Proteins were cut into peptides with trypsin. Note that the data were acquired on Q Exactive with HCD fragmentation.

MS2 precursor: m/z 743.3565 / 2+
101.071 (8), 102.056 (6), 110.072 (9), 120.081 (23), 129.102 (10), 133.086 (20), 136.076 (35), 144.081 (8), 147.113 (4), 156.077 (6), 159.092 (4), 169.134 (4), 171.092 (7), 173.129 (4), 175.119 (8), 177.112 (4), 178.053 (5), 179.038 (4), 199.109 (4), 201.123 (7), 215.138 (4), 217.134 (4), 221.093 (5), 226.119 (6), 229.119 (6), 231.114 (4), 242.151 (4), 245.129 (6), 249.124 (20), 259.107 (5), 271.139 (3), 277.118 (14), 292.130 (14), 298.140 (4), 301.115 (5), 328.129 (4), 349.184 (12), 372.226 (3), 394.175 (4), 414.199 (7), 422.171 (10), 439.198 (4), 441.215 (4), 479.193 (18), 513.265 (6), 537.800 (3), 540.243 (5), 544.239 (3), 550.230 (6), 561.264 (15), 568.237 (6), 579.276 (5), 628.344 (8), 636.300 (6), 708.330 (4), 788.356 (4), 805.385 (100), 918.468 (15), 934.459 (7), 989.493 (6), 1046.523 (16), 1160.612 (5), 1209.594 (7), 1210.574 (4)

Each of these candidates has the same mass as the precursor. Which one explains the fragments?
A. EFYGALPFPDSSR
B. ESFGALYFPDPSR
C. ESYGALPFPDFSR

Candidate A.

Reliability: very high, 99%
Fragment annotation:
a1: 102.056
imm(F): 120.081
imm(Y): 136.076
y1: 175.119
internal-YG: 221.093
internal-GAL: 242.151
y2-NH3: 245.129
a2: 249.124
b2-H2O: 259.107
b2: 277.118
internal-YGA: 292.130
y3: 349.184
b3-H2O: 422.171
internal-FYGA: 439.198
b4-H2O: 479.193
a5: 540.243
y5-NH3: 544.239
b5-H2O: 550.230
y5: 561.264
b5: 568.237
y6: 708.330
y7-NH3: 788.356
y7: 805.385
y8: 918.468
y9: 989.493
y10: 1046.523
y11: 1209.594